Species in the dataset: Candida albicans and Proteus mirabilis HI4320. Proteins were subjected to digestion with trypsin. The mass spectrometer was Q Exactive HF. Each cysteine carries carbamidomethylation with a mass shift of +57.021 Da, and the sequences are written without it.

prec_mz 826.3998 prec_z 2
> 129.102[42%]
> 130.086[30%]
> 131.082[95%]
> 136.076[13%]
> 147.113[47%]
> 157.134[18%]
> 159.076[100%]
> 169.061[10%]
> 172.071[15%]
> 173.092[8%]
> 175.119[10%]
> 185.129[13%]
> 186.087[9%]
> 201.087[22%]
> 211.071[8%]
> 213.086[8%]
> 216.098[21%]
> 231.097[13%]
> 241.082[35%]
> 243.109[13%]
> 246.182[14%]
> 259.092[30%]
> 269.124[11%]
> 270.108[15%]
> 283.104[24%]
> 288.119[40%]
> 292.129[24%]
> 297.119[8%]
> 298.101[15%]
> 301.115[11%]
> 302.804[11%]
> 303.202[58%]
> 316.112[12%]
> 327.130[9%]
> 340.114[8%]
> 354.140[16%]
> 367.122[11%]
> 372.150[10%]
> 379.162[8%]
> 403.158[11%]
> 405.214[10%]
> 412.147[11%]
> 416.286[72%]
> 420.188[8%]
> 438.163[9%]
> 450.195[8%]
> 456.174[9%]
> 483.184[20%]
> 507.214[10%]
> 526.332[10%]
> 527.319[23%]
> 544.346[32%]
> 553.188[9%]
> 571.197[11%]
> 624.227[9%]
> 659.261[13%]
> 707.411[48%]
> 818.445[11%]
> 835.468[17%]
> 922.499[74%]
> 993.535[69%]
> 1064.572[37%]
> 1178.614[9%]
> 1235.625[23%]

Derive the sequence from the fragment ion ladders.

The uncharged mass of the precursor at m/z 826.3998 (2+) is 1650.785 Da.

The y-ion series, read from the C-terminus, with a start of 19.018 (water plus a proton):
y1 147.113: +128.095 = K
y2 246.182: +99.069 = V
y3 303.202: +57.020 = G
y4 416.286: +113.084 = L/I
y5 544.346: +128.060 = Q
y6 707.411: +163.065 = Y
y7 835.468: +128.057 = Q
y8 922.499: +87.031 = S
y9 993.535: +71.036 = A
y10 1064.572: +71.037 = A
y11 1178.614: +114.042 = N
Beyond the last y ion, up to the whole peptide (MH+): 473.18 = a gap, left open

Beginning at a proton (1.007), read the b ions from the N-terminus:
b2 159.076: +158.069 = a mass that would fit A + S, or G + T
b3 288.119: +129.043 = E
b ion 659.261: +371.142 = a gap, left open

Joining the ladders at b 288.119 and y 1178.614: 186.07 = a mass that would fit W, or A + D, or E + G

The steps fix <158.069>E<186.07>NAASQYQLGVK, where a mass stands for residues that they leave open. Each L may be isoleucine.

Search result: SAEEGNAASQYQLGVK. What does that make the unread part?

- SA: calculated 158.069, observed 158.069
- EG: calculated 186.064, observed 186.07
Calculated mass 1650.785 Da; observed 1650.785 Da.

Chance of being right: 0.99
Interpreted peaks: y1-H2O (129.102) | y1-NH3 (130.086) | a2 (131.082) | imm(Y) (136.076) | y1 (147.113) | b2 (159.076) | int GN (172.071) | int AE-CO (173.092) | int NA (186.087) | int AE (201.087) | int SQ (216.098) | int EE-CO (231.097) | int EE-H2O (241.082) | int GNA (243.109) | y2 (246.182) | int EE (259.092) | b3-H2O (270.108) | int EGN-H2O (283.104) | b3 (288.119) | int QY (292.129) | int EEG-H2O (298.101) | int EGN (301.115) | y3 (303.202) | int EEG (316.112) | int EGNA (372.150) | int SQY (379.162) | int YQL (405.214) | y4 (416.286) | int QYQ (420.188) | int ASQY (450.195) | b5-H2O (456.174) | y5-NH3 (527.319) | y5 (544.346) | b6-NH3 (571.197) | b7 (659.261) | y6 (707.411) | y7-NH3 (818.445) | y7 (835.468) | y8 (922.499) | y9 (993.535) | y10 (1064.572) | y11 (1178.614)